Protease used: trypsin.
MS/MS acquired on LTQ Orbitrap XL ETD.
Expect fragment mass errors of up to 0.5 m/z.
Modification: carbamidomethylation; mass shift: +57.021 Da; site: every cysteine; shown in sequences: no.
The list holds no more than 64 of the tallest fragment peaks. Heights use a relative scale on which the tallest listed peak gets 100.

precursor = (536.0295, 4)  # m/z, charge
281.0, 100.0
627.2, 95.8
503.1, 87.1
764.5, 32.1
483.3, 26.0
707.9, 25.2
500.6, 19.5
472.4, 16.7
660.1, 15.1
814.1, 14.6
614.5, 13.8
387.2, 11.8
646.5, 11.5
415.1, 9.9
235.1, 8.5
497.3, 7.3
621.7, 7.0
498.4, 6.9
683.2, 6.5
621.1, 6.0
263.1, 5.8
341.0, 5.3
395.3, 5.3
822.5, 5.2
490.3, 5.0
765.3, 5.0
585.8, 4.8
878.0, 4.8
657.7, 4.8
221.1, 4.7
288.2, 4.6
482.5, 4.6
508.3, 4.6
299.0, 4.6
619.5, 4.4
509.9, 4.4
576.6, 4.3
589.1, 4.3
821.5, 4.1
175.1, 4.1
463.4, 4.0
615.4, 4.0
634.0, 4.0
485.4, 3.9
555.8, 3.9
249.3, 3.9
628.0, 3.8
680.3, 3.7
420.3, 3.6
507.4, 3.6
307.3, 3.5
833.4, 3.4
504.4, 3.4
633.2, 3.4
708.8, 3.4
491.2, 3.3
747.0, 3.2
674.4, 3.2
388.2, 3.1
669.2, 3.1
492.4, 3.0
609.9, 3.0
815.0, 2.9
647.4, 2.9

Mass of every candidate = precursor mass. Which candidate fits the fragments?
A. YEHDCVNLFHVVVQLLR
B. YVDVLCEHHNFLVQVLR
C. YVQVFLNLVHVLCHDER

Option B. In terms of matched b and y ions, the counts are 9 for A, 20 for B and 7 for C.

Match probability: 99%
Assigned peaks:
- 175.1: y1
- 288.2: y2
- 387.2: y3
- 614.5: y5
- 627.2: y15+++
- 660.1: y16+++
- 263.1: b2
- 707.9: b11++
- 472.4: b11+++
- 764.5: b12++
- 814.1: b13++
- 235.1: a2
- 388.2: y3 13C
- 615.4: y5 13C